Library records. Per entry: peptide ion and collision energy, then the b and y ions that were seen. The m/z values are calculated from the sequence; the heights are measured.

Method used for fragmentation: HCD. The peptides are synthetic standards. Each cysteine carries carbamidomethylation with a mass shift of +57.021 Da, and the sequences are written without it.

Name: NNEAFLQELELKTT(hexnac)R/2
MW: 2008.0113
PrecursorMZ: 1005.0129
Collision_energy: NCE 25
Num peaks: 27
175.119 90 y(1)
229.093 390 b(2)
358.136 500 b(3)
429.173 789 b(4)
479.246 100 y(2)
576.241 519 b(5)
580.294 619 y(3)
689.325 300 b(6)
708.389 509 y(4)
717.396 100 y(10)++
790.930 210 y(11)++
817.384 190 b(7)
821.473 569 y(5)
826.449 440 y(12)++
890.970 110 y(13)++
946.427 290 b(8)
947.991 220 y(14)++
950.515 519 y(6)
1063.599 549 y(7)
1188.553 300 b(10)
1192.642 639 y(8)
1301.637 250 b(11)
1320.701 999 y(9)
1429.732 80 b(12)
1433.785 480 y(10)
1580.853 280 y(11)
1651.890 80 y(12)

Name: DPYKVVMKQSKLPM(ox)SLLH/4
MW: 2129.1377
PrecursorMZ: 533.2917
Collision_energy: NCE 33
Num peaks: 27
156.077 999 y(1)
213.087 70 b(2)
269.161 100 y(2)
357.186 150 y(6)++
376.150 30 b(3)
382.245 10 y(3)
413.728 20 y(7)++
433.248 30 y(11)+++
469.277 50 y(4)
504.245 40 b(4)
521.292 40 y(9)++
585.321 40 y(10)++
585.672 40 y(15)+++
603.314 80 b(5)
616.312 30 y(5)
621.335 30 b(16)+++
640.027 40 y(16)+++
649.368 130 y(11)++
652.855 20 b(11)++
672.378 20 y(17)+++
702.382 50 b(6)
713.365 150 y(6)
714.889 30 y(12)++
764.423 20 y(13)++
813.957 20 y(14)++
826.449 20 y(7)
833.423 20 b(7)

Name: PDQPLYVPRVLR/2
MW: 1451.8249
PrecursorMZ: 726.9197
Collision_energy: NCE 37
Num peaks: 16
175.119 757 y(1)
213.087 596 b(2)
288.203 81 y(2)
341.146 585 b(3)
387.271 50 y(3)
438.198 121 b(4)
508.324 30 y(8)++
556.851 596 y(9)++
620.880 999 y(10)++
640.425 182 y(5)
678.393 101 y(11)++
739.494 111 y(6)
902.557 151 y(7)
1015.641 101 y(8)
1112.694 373 y(9)
1278.720 30 b(11)

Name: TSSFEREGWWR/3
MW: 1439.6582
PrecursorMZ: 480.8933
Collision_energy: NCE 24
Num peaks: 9
175.119 10 y(1)
189.087 120 b(2)
361.198 10 y(2)
445.225 20 y(6)++
509.746 70 y(7)++
583.281 160 y(8)++
604.299 10 y(4)
626.797 999 y(9)++
670.313 440 y(10)++

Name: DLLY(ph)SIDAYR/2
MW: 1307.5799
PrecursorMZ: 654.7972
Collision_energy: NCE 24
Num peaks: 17
175.119 70 y(1)
229.118 460 b(2)
338.182 70 y(2)
342.202 210 b(3)
409.219 110 y(3)
524.246 180 y(4)
540.742 999 y(8)++
585.232 140 b(4)
597.284 80 y(9)++
637.330 120 y(5)
672.264 50 b(5)
724.362 450 y(6)
900.375 20 b(7)
967.392 919 y(7)
971.412 20 b(8)
1080.476 340 y(8)
1134.475 10 b(9)

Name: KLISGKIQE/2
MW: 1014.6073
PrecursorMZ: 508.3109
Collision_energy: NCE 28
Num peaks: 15
148.060 22 y(1)
242.186 200 b(2)
276.119 67 y(2)
355.270 189 b(3)
389.203 33 y(3)
434.784 55 b(8)++
442.302 33 b(4)
499.324 233 b(5)
517.298 11 y(4)
574.320 167 y(5)
627.419 67 b(6)
661.352 588 y(6)
740.503 111 b(7)
774.436 999 y(7)
887.520 566 y(8)

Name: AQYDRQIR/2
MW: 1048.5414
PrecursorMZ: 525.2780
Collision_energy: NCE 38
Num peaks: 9
175.119 656 y(1)
200.103 494 b(2)
286.685 999 y(4)++
288.203 91 y(2)
416.262 161 y(3)
425.730 71 y(6)++
489.759 111 y(7)++
634.294 91 b(5)
762.353 151 b(6)